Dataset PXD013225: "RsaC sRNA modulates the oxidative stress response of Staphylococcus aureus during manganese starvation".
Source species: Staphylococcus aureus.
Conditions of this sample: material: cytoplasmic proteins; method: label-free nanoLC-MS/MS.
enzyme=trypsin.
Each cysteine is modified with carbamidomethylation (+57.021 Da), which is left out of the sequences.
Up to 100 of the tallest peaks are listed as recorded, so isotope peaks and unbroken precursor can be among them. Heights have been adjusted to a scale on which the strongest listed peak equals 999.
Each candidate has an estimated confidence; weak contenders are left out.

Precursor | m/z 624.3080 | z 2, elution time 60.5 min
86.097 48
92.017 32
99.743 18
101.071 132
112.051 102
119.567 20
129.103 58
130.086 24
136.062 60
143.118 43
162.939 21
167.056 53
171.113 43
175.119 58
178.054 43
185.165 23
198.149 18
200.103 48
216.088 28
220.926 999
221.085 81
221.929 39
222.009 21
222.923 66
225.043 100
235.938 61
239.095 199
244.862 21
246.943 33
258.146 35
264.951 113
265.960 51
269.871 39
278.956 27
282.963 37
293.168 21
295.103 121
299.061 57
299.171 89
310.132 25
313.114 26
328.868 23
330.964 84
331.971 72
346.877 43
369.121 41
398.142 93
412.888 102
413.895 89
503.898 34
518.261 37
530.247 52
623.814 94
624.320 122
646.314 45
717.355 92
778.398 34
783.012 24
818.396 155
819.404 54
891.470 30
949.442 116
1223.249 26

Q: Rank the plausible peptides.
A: {"VAQMTAQDIDR": "very high, 99%"}

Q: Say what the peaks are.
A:
* 86.097 = imm. L/I
* 101.071 = imm. Q
* 143.118 = a2
* 171.113 = b2
* 175.119 = y1
* 299.171 = b3
* 518.261 = y4
* 530.247 = y9-H2O²⁺
* 646.314 = y5
* 717.355 = y6
* 818.396 = y7
* 819.404 = y7 iso1
* 949.442 = y8

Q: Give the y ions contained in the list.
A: y1, y4, y5, y6, y7 and y8.

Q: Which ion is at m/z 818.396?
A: The signal at m/z 818.396 corresponds to y7, namely the last 7 residues (TAQDIDR), charge 1+.

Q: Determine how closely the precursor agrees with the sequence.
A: Using the theoretical m/z of 624.3061, one obtains an error of +3.1 ppm.

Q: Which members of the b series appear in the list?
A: b2 and b3.